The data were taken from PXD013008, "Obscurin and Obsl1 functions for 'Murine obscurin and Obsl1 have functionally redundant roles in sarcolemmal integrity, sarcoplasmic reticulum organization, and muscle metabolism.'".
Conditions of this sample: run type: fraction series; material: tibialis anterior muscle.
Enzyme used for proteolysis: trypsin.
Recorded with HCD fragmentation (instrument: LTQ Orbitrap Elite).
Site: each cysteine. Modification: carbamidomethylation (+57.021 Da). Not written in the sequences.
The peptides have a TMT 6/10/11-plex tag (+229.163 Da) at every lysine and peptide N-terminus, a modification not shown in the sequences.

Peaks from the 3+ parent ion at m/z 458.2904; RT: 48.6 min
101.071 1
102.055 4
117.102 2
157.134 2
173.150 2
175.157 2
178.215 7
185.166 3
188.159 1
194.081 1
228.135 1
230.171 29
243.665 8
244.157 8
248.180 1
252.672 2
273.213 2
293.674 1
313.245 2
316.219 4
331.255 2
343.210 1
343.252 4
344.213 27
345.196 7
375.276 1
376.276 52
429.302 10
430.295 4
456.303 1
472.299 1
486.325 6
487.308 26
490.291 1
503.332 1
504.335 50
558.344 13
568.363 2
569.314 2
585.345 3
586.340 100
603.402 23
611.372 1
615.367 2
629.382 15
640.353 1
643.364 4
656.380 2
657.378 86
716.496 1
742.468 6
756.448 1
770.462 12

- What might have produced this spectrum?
  NLEAIVQK
Certainty: 99%
Competing matches: none

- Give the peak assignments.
  y1 (376.28) | y2 (504.34) | y2(2+) (252.67) | y3 (603.40) | b1 (344.21) | b3 (586.34) | b4 (657.38) | b5 (770.46) | y2-18 (486.33) | y2-17 (487.31) | y2-17(2+) (244.16) | b3-17 (569.31) | b4-17 (640.35) | a1 (316.22) | a2 (429.30) | a3 (558.34) | a4 (629.38) | a5 (742.47) | int(VQ) (228.14) | immonium Q (101.07) | immonium E (102.06) | whole tag (230.17)

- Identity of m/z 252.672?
  The peak at m/z 252.672 is y2(2+): the last 2 residues (QK), charge 2+.